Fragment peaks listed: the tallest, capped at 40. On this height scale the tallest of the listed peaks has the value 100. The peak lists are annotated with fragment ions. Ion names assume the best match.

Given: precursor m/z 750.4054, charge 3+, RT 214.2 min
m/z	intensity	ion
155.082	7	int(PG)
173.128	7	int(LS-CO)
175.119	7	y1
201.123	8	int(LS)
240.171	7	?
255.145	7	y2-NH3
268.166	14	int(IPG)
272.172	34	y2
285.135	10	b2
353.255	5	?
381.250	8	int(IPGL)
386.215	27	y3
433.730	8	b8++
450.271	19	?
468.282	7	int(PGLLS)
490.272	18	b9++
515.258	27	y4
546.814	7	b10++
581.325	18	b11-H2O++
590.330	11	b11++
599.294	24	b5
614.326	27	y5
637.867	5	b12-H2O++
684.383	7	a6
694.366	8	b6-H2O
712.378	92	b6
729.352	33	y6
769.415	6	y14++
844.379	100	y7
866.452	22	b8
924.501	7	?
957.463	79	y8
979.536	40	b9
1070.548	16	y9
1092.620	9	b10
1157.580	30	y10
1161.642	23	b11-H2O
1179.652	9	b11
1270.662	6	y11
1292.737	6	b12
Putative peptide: FHSQVIPGLLSLLDDVENPR
Conf.: confident, 99%
Mods: none | Precursor mass error: +4.1 ppm | Matched intensity: 95% | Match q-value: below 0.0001 | Protein match: FI07923p (Karybeta3, Q9VN44) | Measured neutral mass: 2248.194 Da

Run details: The sample is from Drosophila melanogaster. Sample details: strain: S2R+; material: cells; genotype: control knockdown (lacZ dsRNA). Proteins were proteolysed with trypsin. Mass spectrometer Q Exactive Plus, fragmentation HCD.